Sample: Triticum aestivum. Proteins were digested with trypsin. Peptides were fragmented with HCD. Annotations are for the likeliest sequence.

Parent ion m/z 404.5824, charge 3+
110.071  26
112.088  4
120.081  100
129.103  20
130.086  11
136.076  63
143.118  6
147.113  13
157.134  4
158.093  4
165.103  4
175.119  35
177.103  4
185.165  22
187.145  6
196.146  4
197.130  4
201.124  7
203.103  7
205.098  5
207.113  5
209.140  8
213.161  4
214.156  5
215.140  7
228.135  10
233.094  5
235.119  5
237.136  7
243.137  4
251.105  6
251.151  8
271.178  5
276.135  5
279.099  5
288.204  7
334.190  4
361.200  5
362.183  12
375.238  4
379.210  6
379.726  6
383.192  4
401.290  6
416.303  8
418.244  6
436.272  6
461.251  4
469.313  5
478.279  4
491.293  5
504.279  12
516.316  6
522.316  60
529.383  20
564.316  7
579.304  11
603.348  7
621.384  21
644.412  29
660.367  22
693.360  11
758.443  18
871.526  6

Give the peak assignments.
y1 175.119, y2 288.204, y4 522.316, y5 621.384, y6 758.443, y6^2+ 379.726, y7 871.526, y7^2+ 436.272, b2 213.161, y1-17 158.093, y2-17 271.178, a2 185.165, internal HVP 334.190, internal QLH 379.210, internal VQLH 478.279, imm(H) 110.071, imm(R-17) 112.088

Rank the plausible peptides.
IVQLHVPHIR [very high]

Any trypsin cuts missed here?
None were missed.

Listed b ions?
b2.

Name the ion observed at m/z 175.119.
The ion y1 gives the peak at m/z 175.119; it corresponds to the last residue (R), charge 1+.

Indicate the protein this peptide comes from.
Malvidin galactosylase UGT88C3 (A0A3B6RED2), residues 95 to 104; it is shared, with other genes numbering 2.